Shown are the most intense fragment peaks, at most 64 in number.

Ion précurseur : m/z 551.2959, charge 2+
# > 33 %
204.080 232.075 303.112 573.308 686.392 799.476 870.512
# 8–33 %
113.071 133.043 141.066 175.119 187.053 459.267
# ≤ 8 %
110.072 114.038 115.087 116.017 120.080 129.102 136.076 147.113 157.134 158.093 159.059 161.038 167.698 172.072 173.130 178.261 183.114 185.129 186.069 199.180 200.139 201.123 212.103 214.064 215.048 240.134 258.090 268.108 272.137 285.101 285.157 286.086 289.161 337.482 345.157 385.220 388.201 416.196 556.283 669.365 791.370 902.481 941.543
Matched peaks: 175.119 (y1 +R); 289.161 (y2 +N); 459.267 (y4 +GL); 573.308 (y5 +N); 686.392 (y6 +I); 799.476 (y7 +L); 870.512 (y8 +A); 941.543 (y9 +A); 232.075 (b2 +C(cam)A); 303.112 (b3 +A); 416.196 (b4 +L); 158.093 (y1-NH3); 272.137 (y2-NH3); 385.220 (y3-NH3); 556.283 (y5-NH3); 669.365 (y6-NH3); 214.064 (b2-H2O); 285.101 (b3-H2O); 133.043 (a1); 204.080 (a2); 388.201 (a4); 157.134 (internal-AL-CO); 172.072 (internal-NG); 185.129 (internal-AL); 285.157 (internal-ING)
Call: C(cam)AALINGLNR (0.99)
Bond coverage: 8 of 9 | From protein: Adenosine kinase (DASC09_050630, A0AAV5QUC2) | Order not fixed by the main ion series: G7-L8

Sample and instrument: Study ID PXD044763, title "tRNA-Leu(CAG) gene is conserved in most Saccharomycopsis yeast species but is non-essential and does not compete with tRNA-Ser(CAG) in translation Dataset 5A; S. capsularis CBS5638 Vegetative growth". Sample organism: Saccharomycopsis capsularis. Sample conditions: strain: CBS5638; material: cells; time: 3 days (vegetative growth); medium: YPD agar. The digest was prepared with trypsin. The spectra were recorded on Q Exactive. Where isotope peaks gave a fragment's charge, it was converted to its singly charged m/z.